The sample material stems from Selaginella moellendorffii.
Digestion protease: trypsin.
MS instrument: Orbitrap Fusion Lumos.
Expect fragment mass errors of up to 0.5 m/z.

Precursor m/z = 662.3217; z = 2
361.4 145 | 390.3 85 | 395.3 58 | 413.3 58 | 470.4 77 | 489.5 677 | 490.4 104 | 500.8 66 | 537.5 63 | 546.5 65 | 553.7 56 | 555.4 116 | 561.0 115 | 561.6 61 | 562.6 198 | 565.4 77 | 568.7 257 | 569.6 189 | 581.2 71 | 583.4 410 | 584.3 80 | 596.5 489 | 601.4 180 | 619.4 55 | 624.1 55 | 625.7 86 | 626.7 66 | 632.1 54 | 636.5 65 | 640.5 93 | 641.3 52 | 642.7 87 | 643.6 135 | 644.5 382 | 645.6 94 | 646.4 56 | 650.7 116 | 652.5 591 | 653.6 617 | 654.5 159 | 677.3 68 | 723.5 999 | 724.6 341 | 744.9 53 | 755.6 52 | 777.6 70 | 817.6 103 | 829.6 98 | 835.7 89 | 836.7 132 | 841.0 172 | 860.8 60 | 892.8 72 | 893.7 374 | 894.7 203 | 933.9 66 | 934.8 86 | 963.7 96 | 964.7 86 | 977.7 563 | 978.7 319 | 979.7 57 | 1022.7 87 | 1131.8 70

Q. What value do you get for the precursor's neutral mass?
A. 1322.629 Da [(m/z − 1.00728) × 2].

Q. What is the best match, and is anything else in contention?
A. EATEGIAYQWR [0.99]

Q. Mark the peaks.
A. y_2 at 361.4, b_5-H2O at 470.4, y_3 at 489.5, y_3 isotope at 490.4, y_9++ at 562.6, b_6-H2O at 583.4, b_6-H2O isotope at 584.3, b_6 at 601.4, y_4 at 652.5, p-H2O++ at 653.6, y_5 at 723.5, y_5 isotope at 724.6, b_8-H2O at 817.6, b_8 at 835.7, y_6 at 836.7, y_7 at 893.7, y_7 isotope at 894.7, b_9 at 963.7, y_8 at 1022.7, b_10-H2O at 1131.8